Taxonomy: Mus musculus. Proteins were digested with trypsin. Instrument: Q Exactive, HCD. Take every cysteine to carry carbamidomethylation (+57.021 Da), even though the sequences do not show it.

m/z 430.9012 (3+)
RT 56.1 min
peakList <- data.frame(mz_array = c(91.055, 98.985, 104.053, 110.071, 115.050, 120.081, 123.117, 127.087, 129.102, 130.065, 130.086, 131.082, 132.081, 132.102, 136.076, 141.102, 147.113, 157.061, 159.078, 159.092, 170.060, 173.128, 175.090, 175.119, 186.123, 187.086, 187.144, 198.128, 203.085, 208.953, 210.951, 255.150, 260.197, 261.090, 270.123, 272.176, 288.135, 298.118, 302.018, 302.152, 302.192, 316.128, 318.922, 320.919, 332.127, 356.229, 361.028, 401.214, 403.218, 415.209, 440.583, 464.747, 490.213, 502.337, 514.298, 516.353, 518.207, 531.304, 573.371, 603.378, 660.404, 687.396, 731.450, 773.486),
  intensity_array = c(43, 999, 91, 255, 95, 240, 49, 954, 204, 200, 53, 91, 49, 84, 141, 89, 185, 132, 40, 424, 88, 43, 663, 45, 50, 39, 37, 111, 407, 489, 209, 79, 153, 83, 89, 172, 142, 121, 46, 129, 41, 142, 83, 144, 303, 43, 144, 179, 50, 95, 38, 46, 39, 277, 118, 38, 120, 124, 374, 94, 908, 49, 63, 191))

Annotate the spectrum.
{"660.404": "y5", "175.090": "a2", "159.092": "Imm-W", "203.085": "b2", "573.371": "y4", "332.127": "b3", "502.337": "y3", "129.102": "y1-H2O", "773.486": "y6", "147.113": "y1", "401.214": "internal SAK[+114.0429]", "260.197": "y2", "518.207": "b4", "514.298": "internal ISAK[+114.0429]", "104.053": "Imm-M", "130.086": "y1-NH3", "490.213": "a4"}

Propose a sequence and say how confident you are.
AMEWISAK[+114.0429]LK - 99%

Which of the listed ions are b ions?
b2, b3 and b4.

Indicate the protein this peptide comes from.
ATP-dependent 6-phosphofructokinase, platelet type (Pfkp, Q9WUA3), residues 692 to 701.